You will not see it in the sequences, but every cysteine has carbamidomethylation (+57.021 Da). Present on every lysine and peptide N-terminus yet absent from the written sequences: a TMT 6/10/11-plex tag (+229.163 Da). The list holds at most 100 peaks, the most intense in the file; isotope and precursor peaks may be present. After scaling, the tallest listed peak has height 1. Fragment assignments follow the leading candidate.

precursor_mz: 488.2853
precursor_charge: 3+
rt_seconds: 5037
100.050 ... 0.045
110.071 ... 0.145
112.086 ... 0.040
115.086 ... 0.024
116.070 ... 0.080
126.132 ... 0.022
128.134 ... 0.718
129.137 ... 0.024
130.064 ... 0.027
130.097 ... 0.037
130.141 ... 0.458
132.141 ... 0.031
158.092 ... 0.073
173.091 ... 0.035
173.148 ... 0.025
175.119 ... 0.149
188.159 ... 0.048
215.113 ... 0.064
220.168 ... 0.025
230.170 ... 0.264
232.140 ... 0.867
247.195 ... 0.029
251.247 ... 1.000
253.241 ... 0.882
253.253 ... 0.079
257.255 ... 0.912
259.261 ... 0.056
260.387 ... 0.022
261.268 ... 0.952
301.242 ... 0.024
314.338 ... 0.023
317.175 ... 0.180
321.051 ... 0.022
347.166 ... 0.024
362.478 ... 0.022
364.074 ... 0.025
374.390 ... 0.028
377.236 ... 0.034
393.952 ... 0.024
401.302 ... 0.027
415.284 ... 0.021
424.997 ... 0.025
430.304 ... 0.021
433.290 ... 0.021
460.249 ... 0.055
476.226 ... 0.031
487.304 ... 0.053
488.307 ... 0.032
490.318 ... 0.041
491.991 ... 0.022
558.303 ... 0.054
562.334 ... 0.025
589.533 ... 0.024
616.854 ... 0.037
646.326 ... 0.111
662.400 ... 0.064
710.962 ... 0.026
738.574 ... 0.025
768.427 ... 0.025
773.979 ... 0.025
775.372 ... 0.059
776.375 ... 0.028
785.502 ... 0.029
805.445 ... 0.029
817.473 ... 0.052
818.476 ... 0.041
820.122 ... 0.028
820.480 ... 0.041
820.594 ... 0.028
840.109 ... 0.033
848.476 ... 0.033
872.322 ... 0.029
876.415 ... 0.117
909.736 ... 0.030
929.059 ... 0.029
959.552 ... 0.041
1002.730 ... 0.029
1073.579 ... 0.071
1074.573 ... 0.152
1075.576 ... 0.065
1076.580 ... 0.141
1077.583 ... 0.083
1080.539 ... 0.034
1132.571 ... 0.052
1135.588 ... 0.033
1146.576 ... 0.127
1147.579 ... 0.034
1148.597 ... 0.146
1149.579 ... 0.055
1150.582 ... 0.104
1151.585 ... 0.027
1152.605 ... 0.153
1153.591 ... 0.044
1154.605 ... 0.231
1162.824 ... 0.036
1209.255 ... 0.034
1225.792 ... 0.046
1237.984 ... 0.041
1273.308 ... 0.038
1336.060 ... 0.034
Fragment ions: y2 at 232.140, reporter ion at 128.134, reporter ion at 130.141, whole tag at 230.170, y1 at 175.119, y7 at 876.415, y5 at 646.326, y1-NH3 at 158.092, y2-NH3 at 215.113, y6 at 775.372, y4 at 460.249, imm. R-NH3 at 112.086, y6 isotope at 776.375, reporter ion at 129.137, y3 at 347.166, reporter ion at 126.132
Ranking:
1) KTEWLDGR (prob. 99%)
PTMs: only the fixed ones; Calculated monoisotopic mass: 1461.8346 Da; Intensity explained: 29%; Bonds covered: 7 of 7; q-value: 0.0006; Protein match: Peptidyl-prolyl cis-trans isomerase (MGAL_10B022338, A0A8B6C6Z2); Protein's organism: Mytilus galloprovincialis; Precursor neutral mass: 1461.834 Da

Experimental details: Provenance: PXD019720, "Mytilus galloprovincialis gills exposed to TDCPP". The origin of the sample is Mytilus galloprovincialis. Recorded for this sample: run type: fraction series; material: gills; mixed conditions: control, solvent control (acetone) and TDCPP 10 µg/L at 7 and 28 days; extract: high pH reversed-phase peptide fraction; fraction: fraction 6. Protease: trypsin. Run on LTQ Orbitrap Elite.